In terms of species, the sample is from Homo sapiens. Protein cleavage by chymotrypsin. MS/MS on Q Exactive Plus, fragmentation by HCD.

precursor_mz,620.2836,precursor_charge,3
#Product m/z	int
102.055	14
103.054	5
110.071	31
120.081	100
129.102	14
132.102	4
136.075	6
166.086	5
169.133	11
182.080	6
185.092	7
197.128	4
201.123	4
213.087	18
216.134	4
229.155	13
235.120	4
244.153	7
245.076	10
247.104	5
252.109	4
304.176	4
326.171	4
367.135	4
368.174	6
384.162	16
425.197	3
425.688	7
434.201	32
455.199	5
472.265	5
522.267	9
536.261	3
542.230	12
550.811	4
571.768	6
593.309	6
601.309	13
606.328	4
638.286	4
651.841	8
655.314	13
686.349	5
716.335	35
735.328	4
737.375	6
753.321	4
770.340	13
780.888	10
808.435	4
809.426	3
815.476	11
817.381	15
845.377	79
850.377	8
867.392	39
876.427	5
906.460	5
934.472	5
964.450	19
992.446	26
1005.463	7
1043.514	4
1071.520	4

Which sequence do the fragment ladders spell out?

The precursor's neutral mass is 1857.829 Da, given m/z 620.2836 and charge 3+.

y-ion ladder, read starting at the C-terminus, from H2O plus a proton (19.018):
y2 247.104: +228.086 = a mass that would fit M + P, or N + N
y3 384.162: +137.058 = H
y4 455.199: +71.037 = A
y5 542.230: +87.031 = S
y6 655.314: +113.084 = L/I
y7 770.340: +115.026 = D
y8 867.392: +97.052 = P
Intact peptide (MH+) less the final y ion: 991.44 = residues not identified by this step

b-ion ladder, read starting at the N-terminus, from a single proton (1.007):
b2 304.176: +303.169 = a mass that would fit F + R
b4 472.265: +168.089 = a mass that would fit A + P
b5 601.309: +129.044 = E
b6 716.335: +115.026 = D
b7 845.377: +129.042 = E
b8 992.446: +147.069 = F

That gives {303.169}{168.089}EDEFPDLSAH{228.086}; these steps do not settle the rest. Mass does not tell L from I, so L stands for either.

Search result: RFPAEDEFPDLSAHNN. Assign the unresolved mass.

- RF: calculated 303.170, observed 303.169
- PA: calculated 168.090, observed 168.089
- NN: calculated 228.086, observed 228.086
The whole peptide comes to 1857.828 Da, against 1857.829 measured.

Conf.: 99%
Ions assigned: 102.055 Imm-E; 110.071 Imm-H; 120.081 Imm-F; 185.092 int. PD-CO; 201.123 int. LS; 213.087 int. PD; 245.076 int. ED; 247.104 y2+; 252.109 int. HN; 304.176 b2+; 326.171 int. PDL; 367.135 y3-NH3+; 384.162 y3+; 425.197 y8-H2O++; 425.688 y8-NH3++; 434.201 y8++; 455.199 y4+; 472.265 b4+; 542.230 y5+; 601.309 b5+; 638.286 y6-NH3+; 655.314 y6+; 716.335 b6+; 753.321 y7-NH3+; 770.340 y7+; 817.381 a7+; 845.377 b7+; 867.392 y8+; 964.450 a8+; 992.446 b8+